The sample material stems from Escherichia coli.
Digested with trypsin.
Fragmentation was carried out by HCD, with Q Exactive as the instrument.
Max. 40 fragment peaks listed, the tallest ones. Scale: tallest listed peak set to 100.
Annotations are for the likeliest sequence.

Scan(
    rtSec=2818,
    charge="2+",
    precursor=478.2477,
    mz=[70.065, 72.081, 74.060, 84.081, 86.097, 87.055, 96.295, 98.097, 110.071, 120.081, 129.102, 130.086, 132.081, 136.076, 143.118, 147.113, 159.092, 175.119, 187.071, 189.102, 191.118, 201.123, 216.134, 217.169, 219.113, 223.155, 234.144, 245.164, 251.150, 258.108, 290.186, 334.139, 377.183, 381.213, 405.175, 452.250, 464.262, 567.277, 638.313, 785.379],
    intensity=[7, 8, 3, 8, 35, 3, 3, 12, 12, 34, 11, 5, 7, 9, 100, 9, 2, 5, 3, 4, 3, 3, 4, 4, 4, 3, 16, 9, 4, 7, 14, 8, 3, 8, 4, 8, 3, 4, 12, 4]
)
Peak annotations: 147.113 -> y1, 234.144 -> y2, 381.213 -> y3, 452.250 -> y4, 567.277 -> y5, 638.313 -> y6, 785.379 -> y7, 129.102 -> y1-H2O, 130.086 -> y1-NH3, 216.134 -> y2-H2O, 143.118 -> a1, 290.186 -> a2, 187.071 -> internal AD, 191.118 -> internal FA-CO, 219.113 -> internal FA, 258.108 -> internal ADA, 334.139 -> internal FAD, 405.175 -> internal FADA, 84.081 -> imm. K-NH3, 86.097 -> imm. L/I, 120.081 -> imm. F
Peptide: [+57.0215]-LFADAFSK - 0.90
Modified residues: carbamidomethylation on the N-terminus | Molecular formula: C45H66N10O13 | Precursor mass error: -0.2 ppm | Share of listed intensity explained: 74% | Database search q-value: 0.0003 | Protein: Modulator of FtsH protease HflC (hflC, P0ABC5) | Species: Escherichia coli